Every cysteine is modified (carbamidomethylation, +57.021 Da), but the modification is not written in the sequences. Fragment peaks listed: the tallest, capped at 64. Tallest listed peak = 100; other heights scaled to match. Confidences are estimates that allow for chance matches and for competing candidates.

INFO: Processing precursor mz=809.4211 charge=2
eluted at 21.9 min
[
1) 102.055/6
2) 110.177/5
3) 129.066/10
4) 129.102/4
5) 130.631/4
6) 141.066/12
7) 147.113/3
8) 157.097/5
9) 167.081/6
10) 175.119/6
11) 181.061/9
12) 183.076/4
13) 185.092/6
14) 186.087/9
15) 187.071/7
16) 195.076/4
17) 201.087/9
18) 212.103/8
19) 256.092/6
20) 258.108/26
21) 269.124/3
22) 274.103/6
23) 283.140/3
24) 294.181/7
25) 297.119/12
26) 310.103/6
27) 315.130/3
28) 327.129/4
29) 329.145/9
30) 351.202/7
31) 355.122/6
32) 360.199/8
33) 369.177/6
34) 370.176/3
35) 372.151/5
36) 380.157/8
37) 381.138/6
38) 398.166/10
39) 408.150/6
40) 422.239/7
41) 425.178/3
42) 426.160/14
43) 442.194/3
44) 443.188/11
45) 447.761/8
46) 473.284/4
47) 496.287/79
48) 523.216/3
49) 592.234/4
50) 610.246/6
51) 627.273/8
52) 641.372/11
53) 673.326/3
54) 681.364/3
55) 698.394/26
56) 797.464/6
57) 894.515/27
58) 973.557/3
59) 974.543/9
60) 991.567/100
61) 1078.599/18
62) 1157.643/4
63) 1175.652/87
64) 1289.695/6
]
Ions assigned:
175.119	y1
360.199	y3
473.284	y4
641.372	y6
698.394	y7
797.464	y8
894.515	y9
447.761	y9++
991.567	y10
496.287	y10++
1078.599	y11
1175.652	y12
1289.695	y13
129.066	b2
258.108	b3
329.145	b4
443.188	b5
627.273	b7
681.364	y7-NH3
974.543	y10-NH3
1157.643	y12-H2O
425.178	b5-H2O
426.160	b5-NH3
523.216	b6-NH3
610.246	b7-NH3
129.102	int VG-CO
157.097	int VG
167.081	int PS-H2O
183.076	int EA-H2O
185.092	int PS
186.087	int AN
187.071	int GE
201.087	int EA
212.103	int NP
283.140	int ANP
294.181	int PPV
297.119	int EAN-H2O
315.130	int EAN
351.202	int PPVG
372.151	int GEAN
422.239	int PVGPA
102.055	imm E
Rank 1: AGEANPSPPVGPALGQR (confidence 0.99)
Modifications: none | Molecular formula: C69H112N22O23 | Calculated monoisotopic mass: 1616.8271 Da | Precursor error: +0.4 ppm | Matched intensity: 84% | Backbone bonds with an ion: 13 of 16 | Precursor neutral mass: 1616.828 Da | Residues whose order the peaks leave open: A1-G2, P12-A13, G15-Q16

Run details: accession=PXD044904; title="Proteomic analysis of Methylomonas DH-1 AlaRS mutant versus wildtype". Sample species: Methylomonas sp. The digestion used trypsin. Precursors were fragmented using HCD; instrument: Q Exactive Plus.